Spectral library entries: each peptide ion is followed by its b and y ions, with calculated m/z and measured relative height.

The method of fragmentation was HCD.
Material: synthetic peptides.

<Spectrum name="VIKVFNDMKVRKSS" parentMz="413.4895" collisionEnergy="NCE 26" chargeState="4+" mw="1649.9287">
<mz>106.050 193.082 213.160 279.165 288.677 317.508 321.177 341.255 352.724 355.522 359.204 392.227 404.545 408.734 418.245 437.568 440.323 474.255 475.758 477.278 480.266 517.961 532.779 576.346 587.392 606.314 655.848 704.441 719.895 816.461 835.482 950.509 1064.552</mz>
<intensity>4 1 9 5 1 1 1 4 6 1 1 1 2 3 40 1 2 4 11 3 100 88 16 7 1 30 78 4 17 1 1 1 1</intensity>
<annotation>"y1" "y2" "b2" "y7 3+" "y5 2+" "y8 3+" "y3" "b3" "y6 2+" "y9 3+" "b9 3+" "b10 3+" "y10 3+" "b7 2+" "y7 2+" "y11 3+" "b4" "b8 2+" "y8 2+" "y4" "y12 3+" "y13 3+" "y9 2+" "y5" "b5" "y10 2+" "y11 2+" "y6" "y12 2+" "b7" "y7" "y8" "y9"</annotation>
</Spectrum>

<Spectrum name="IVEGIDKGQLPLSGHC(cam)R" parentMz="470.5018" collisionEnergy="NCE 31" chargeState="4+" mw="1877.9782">
<mz>175.119 213.160 236.608 265.119 308.635 335.150 365.177 413.703 456.566 470.245 472.209 513.268 529.230 556.283 562.785 589.305 616.262 626.833 627.335 684.346 729.346 769.399 826.399 833.920 939.483 940.510 1124.563</mz>
<intensity>11 40 7 4 18 7 9 76 3 23 9 25 29 18 10 12 100 9 8 16 42 22 75 5 6 8 4</intensity>
<annotation>"y1" "b2" "y3 2+" "y4 2+" "y5 2+" "y2" "y6 2+" "y7 2+" "y12 3+" "y8 2+" "y3" "y14 3+" "y4" "y15 3+" "y10 2+" "y16 3+" "y5" "y11 2+" "b6" "y12 2+" "y6" "y14 2+" "y7" "y15 2+" "y8" "b9" "y10"</annotation>
</Spectrum>

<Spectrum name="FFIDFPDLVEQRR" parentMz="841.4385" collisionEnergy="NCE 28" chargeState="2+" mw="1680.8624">
<mz>175.119 295.144 331.220 400.741 408.228 458.254 459.279 506.780 523.255 580.315 588.321 637.828 670.324 687.390 694.370 767.904 800.474 882.403 1012.553 1094.556 1159.622 1223.598 1274.649 1387.733 1507.758</mz>
<intensity>4 7 1 10 2 1 6 6 5 100 1 4 4 1 3 1 15 4 4 1 1 1 1 1 2</intensity>
<annotation>"y1" "b2" "y2" "y6 2+" "b3" "y7 2+" "y3" "y8 2+" "b4" "y9 2+" "y4" "y10 2+" "b5" "y5" "y11 2+" "y12 2+" "y6" "b7" "y8" "b9" "y9" "b10" "y10" "y11" "b12"</annotation>
</Spectrum>

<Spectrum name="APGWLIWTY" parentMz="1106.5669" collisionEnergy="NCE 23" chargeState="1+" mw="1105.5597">
<mz>169.097 226.119 283.129 412.198 469.208 525.282 582.292 638.366 695.376 824.445 881.456 925.493 938.477 1035.530</mz>
<intensity>1 1 1 10 6 45 2 100 5 51 3 22 2 4</intensity>
<annotation>"b2" "b3" "y2" "b4" "y3" "b5" "y4" "b6" "y5" "b7" "y6" "b8" "y7" "y8"</annotation>
</Spectrum>

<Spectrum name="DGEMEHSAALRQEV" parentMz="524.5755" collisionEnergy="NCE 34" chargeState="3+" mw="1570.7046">
<mz>118.086 173.056 302.098 350.124 358.208 375.187 505.773 531.289 570.294 635.814 644.373 663.299 700.335 715.410 727.820 728.846 786.272 786.447 873.479 1010.538 1139.580</mz>
<intensity>100 82 42 2 2 4 100 44 24 65 46 3 79 56 7 25 2 42 79 13 3</intensity>
<annotation>"y1" "b2" "b3" "b6 2+" "y6 2+" "y3" "y9 2+" "y4" "y10 2+" "y11 2+" "y5" "b12 2+" "y12 2+" "y6" "b13 2+" "y13 2+" "b7" "y7" "y8" "y9" "y10"</annotation>
</Spectrum>

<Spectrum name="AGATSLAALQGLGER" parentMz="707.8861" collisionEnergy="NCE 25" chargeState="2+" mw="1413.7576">
<mz>129.066 175.119 200.103 301.151 304.162 361.183 388.183 474.267 501.267 514.298 531.289 557.814 572.304 643.341 659.347 672.367 756.425 772.431 843.468 884.484 914.505 1027.589 1114.621</mz>
<intensity>4 22 10 22 6 29 10 13 19 5 56 5 21 21 49 6 16 60 85 13 100 24 26</intensity>
<annotation>"b2" "y1" "b3" "b4" "y2" "y3" "b5" "y4" "b6" "y10 2+" "y5" "y11 2+" "b7" "b8" "y6" "y14 2+" "b9" "y7" "y8" "b10" "y9" "y10" "y11"</annotation>
</Spectrum>